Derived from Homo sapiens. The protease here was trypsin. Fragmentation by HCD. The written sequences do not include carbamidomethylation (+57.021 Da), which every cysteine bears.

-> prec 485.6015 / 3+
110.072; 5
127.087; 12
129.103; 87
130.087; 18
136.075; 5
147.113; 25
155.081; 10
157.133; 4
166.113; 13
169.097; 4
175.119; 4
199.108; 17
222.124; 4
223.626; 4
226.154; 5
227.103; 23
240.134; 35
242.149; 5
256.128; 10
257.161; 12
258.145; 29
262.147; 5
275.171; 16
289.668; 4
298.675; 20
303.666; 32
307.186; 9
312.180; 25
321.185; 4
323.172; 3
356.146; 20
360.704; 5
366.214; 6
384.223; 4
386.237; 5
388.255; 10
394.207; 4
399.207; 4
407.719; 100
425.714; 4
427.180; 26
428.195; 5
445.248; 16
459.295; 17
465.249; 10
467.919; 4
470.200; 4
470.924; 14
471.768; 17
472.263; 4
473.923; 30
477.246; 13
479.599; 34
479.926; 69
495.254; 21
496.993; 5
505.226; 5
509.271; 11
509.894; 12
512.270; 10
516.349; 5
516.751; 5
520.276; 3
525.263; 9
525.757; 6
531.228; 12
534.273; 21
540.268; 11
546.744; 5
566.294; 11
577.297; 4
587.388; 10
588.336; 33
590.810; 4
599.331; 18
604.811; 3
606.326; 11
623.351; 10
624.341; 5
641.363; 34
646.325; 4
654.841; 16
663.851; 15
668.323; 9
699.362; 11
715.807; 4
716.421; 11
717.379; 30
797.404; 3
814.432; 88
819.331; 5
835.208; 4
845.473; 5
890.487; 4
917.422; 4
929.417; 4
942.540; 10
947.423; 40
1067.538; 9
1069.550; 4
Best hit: KEKGPTPEEAIQK [very strong, 99%]
PTMs: none; Intensity explained: 68%; Precursor neutral mass: 1453.783 Da
Assignments:
147.113 → y1
275.171 → y2
388.255 → y3
459.295 → y4
588.336 → y5
717.379 → y6
814.432 → y7
407.719 → y7++
1069.550 → y10
599.331 → y11++
663.851 → y12++
258.145 → b2
386.237 → b3
641.363 → b6
321.185 → b6++
1067.538 → b10
534.273 → b10++
590.810 → b11++
654.841 → b12++
129.103 → y1-H2O
130.087 → y1-NH3
257.161 → y2-H2O
699.362 → y6-H2O
797.404 → y7-NH3
399.207 → y7-NH3++
240.134 → b2-H2O
262.147 → b5-NH3++
623.351 → b6-H2O
624.341 → b6-NH3
312.180 → b6-H2O++
360.704 → b7-H2O++
425.714 → b8-NH3++
525.263 → b10-H2O++
525.757 → b10-NH3++
646.325 → b12-NH3++
479.599 → prec-H2O+++
479.926 → prec-NH3+++
127.087 → internal GP-CO
155.081 → internal GP
199.108 → internal PT
227.103 → internal PE
242.149 → internal IQ
256.128 → internal GPT
356.146 → internal PEE
384.223 → internal KGPT
427.180 → internal PEEA
540.268 → internal PEEAI
668.323 → internal PEEAIQ